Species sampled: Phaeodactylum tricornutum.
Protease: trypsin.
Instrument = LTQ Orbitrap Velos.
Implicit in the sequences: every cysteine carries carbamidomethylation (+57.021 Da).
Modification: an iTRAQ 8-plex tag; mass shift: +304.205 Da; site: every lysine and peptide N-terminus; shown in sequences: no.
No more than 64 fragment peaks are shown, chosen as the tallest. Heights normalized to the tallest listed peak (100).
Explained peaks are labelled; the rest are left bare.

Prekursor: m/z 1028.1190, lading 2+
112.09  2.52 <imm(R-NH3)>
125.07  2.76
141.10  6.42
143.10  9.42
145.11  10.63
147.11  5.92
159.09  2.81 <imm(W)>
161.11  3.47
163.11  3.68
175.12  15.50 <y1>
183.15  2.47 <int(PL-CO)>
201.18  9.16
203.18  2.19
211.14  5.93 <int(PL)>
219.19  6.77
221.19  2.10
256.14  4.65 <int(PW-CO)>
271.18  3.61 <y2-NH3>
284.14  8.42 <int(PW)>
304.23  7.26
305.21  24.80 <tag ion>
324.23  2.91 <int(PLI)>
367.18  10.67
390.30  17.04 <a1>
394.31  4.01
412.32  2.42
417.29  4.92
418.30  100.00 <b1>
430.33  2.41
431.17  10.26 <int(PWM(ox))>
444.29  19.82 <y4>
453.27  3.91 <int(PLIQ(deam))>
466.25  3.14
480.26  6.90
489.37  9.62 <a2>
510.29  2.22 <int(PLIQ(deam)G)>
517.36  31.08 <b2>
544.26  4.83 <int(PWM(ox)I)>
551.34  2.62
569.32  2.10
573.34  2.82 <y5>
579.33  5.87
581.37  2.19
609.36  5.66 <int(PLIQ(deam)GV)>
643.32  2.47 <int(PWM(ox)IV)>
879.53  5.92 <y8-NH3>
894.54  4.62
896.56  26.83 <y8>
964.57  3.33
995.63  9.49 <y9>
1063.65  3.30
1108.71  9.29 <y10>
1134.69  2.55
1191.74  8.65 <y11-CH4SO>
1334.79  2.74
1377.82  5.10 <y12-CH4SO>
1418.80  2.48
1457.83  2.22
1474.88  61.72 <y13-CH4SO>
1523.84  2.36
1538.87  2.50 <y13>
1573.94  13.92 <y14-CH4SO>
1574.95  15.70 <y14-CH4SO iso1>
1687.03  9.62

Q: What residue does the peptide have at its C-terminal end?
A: It is arginine (R).

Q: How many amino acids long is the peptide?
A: A total of 15 residues.

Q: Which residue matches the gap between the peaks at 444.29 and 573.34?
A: The observed gap, 129.05, agrees with the residue mass of glutamine (Q) with deamidation, 129.04.

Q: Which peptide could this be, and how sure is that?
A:
1. IVPWM(ox)IVPLIQ(deam)GVLR 95%

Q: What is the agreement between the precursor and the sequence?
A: The theoretical m/z is 1028.1207, which gives an error of -1.7 ppm.

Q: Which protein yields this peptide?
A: Iron starvation induced protein (ISIP2A, B7FYL2), residues 376 to 390.

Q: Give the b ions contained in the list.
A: b1 and b2.

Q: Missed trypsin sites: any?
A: No, none.